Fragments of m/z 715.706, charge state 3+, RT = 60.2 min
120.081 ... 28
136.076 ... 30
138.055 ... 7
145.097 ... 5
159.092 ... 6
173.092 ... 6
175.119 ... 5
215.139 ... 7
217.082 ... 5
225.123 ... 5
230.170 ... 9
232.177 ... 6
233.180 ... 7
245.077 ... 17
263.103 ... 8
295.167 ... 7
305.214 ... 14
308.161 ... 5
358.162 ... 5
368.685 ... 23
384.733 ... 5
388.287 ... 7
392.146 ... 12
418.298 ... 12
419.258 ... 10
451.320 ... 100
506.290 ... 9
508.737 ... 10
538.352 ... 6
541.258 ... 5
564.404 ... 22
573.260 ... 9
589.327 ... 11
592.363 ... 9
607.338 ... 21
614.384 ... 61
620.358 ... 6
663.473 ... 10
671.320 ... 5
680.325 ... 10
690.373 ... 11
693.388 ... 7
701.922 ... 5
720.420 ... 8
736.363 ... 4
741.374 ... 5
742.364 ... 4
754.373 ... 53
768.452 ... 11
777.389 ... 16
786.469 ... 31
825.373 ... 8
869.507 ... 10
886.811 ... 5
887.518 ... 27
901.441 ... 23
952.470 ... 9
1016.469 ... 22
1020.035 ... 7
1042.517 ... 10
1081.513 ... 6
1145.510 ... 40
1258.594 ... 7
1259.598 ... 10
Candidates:
1) [TMTpro]-NSTM[Oxidation]FDELTATYK[TMTpro] | confident
Modified residues: a TMTpro tag on the N-terminus, oxidation on M4 and a TMTpro tag on K13
Formula: C82[13C]14H151N17[15N]4O31S
Calculated monoisotopic mass: 2144.0957 Da
Matched intensity: 70%
Bonds covered: 11 of 12
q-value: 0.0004
Species: Mus musculus
Measured neutral mass: 2144.096 Da
Fragment assignments:
120.081 ... 28 imm(F)
136.076 ... 30 imm(Y)
138.055 ... 7 n/a
145.097 ... 5 int TA-CO
159.092 ... 6 n/a
173.092 ... 6 int TA
175.119 ... 5 n/a
215.139 ... 7 int LT
217.082 ... 5 int DE-CO
225.123 ... 5 n/a
230.170 ... 9 n/a
232.177 ... 6 n/a
233.180 ... 7 n/a
245.077 ... 17 int DE
263.103 ... 8 int FD
295.167 ... 7 n/a
305.214 ... 14 intact tag
308.161 ... 5 n/a
358.162 ... 5 int DEL
368.685 ... 23 n/a
384.733 ... 5 y4-H2O(2+)
388.287 ... 7 n/a
392.146 ... 12 int FDE
418.298 ... 12 n/a
419.258 ... 10 b1
451.320 ... 100 y1
506.290 ... 9 b2
508.737 ... 10 n/a
538.352 ... 6 n/a
541.258 ... 5 n/a
564.404 ... 22 n/a
573.260 ... 9 n/a
589.327 ... 11 b3-H2O
592.363 ... 9 n/a
607.338 ... 21 b3
614.384 ... 61 y2
620.358 ... 6 n/a
663.473 ... 10 n/a
671.320 ... 5 n/a
680.325 ... 10 n/a
690.373 ... 11 b4-CH4SO
693.388 ... 7 n/a
701.922 ... 5 n/a
720.420 ... 8 n/a
736.363 ... 4 b4-H2O
741.374 ... 5 n/a
742.364 ... 4 n/a
754.373 ... 53 b4
768.452 ... 11 y4-H2O
777.389 ... 16 n/a
786.469 ... 31 y4
825.373 ... 8 n/a
869.507 ... 10 y5-H2O
886.811 ... 5 n/a
887.518 ... 27 y5
901.441 ... 23 b5
952.470 ... 9 b6-CH4SO
1016.469 ... 22 b6
1020.035 ... 7 n/a
1042.517 ... 10 n/a
1081.513 ... 6 b7-CH4SO
1145.510 ... 40 b7
1258.594 ... 7 b8
1259.598 ... 10 b8 13C

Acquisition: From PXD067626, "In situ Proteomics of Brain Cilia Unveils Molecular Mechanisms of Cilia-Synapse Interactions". Taxon: Mus musculus. Protein cleavage by trypsin. Precursors were fragmented using HCD.